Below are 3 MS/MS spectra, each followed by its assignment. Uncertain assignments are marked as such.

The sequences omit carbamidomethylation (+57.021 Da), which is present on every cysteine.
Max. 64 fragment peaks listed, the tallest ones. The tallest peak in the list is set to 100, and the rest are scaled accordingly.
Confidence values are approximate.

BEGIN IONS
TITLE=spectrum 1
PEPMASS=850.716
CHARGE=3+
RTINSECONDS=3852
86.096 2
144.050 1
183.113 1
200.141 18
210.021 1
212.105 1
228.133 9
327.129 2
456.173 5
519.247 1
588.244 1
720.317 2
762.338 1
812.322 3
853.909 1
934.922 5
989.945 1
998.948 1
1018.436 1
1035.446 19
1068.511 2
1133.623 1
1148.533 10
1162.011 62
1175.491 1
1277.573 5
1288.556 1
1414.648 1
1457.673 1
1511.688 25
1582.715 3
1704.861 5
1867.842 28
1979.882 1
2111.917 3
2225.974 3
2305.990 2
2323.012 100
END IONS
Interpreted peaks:
86.096  L/I immonium
200.141  a2
212.105  internal PN
228.133  b2
327.129  internal PND
456.173  internal PNDE
519.247  y4
762.338  y6
989.945  y17-H2O++
998.948  y17++
1018.436  y8-NH3
1035.446  y8
1148.533  y9
1162.011  y20++
1277.573  y10
1414.648  y11
1511.688  y12
1582.715  y13
1867.842  y16
1979.882  y17-NH3
2111.917  y18
2225.974  y19
2305.990  y20-NH3
2323.012  y20
Peptide: NIPNDEPGMAPHEIWSNESQER
Estimated probability: 99%
Protein match: Phosphoribosylformylglycinamidine synthase (purL, Q3KHL4) | Position in protein: 527-548

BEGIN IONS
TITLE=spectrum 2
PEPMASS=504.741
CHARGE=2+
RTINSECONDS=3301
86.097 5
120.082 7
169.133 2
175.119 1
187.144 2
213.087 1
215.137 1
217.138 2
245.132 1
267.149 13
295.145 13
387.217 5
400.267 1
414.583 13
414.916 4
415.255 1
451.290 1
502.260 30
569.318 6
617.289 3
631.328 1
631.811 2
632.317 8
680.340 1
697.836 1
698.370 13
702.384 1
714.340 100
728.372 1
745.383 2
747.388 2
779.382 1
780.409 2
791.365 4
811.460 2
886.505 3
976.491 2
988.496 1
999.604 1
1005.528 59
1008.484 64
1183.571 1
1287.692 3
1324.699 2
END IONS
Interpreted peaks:
120.082  F immonium
175.119  y1
213.087  internal PD
267.149  a2
295.145  b2
502.260  y4
617.289  y5
714.340  y6
1008.484  p
Peptide: FFPDPETR
Estimated probability: 95%
Protein match: Phosphoribosylformylglycinamidine synthase (purL, Q3KHL4) | Position in protein: 269-276

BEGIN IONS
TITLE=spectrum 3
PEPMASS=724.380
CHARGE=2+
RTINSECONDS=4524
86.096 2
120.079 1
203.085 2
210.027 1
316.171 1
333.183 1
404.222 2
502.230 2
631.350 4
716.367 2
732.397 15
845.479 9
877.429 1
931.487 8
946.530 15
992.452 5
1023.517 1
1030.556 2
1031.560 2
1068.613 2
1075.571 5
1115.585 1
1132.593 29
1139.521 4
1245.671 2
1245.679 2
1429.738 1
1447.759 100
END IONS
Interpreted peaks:
86.096  L/I immonium
203.085  b2
316.171  b3
333.183  y3
404.222  y4
502.230  b5
631.350  y6
716.367  b7
732.397  y7
845.479  y8
946.530  y9
1075.571  y10
1115.585  b11
1132.593  y11
1245.679  y12
1447.759  p
Peptide: MAIGETITNIAASR
Estimated probability: 50%
Other contenders: MAIGETLTNIAASR (50%)
The sequence fits with Ile and with Leu.

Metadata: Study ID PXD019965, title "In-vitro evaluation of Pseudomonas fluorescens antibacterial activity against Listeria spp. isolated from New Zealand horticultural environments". Biological source: Pseudomonas fluorescens. The sample: material: cells; medium: BHI broth; time: 24 h growth; extract: whole-cell lysate, tryptic digest. Enzymatic digestion was performed using trypsin. What were the spectra measured on? TripleTOF 6600.